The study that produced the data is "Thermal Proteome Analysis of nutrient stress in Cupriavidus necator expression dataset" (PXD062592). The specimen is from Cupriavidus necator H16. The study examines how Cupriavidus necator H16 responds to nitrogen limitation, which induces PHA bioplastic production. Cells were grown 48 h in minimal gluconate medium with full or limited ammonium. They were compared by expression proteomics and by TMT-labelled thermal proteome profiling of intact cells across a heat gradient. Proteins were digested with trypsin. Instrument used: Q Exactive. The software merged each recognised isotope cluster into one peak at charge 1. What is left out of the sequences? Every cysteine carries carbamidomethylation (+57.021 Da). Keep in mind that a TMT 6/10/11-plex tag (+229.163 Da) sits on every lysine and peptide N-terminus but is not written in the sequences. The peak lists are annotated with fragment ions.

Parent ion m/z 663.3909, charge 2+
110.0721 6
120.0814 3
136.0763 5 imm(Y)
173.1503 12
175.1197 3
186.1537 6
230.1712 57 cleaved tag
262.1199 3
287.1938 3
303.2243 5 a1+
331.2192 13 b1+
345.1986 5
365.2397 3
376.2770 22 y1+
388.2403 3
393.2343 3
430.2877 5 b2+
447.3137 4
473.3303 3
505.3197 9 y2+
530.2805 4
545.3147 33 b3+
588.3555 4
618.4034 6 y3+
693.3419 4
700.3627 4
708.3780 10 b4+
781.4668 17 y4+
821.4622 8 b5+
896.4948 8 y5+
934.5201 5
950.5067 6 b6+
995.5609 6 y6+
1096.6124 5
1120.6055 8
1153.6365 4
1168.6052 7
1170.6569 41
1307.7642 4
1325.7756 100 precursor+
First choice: TVDYIEK (confidence 99%)
Modified residues: only the fixed ones
Formula: C55[13C]8H102N10[15N]2O18
Monoisotopic mass: 1324.7644 Da
Precursor error: +2.1 ppm
Share of listed intensity explained: 68%
Cleavages seen: 6 of 6
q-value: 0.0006
Source protein: Polyribonucleotide nucleotidyltransferase (pnp, Q0KCT4)
Protein positions: 62-68
Taxon: Cupriavidus necator
Residues the ladder does not order: none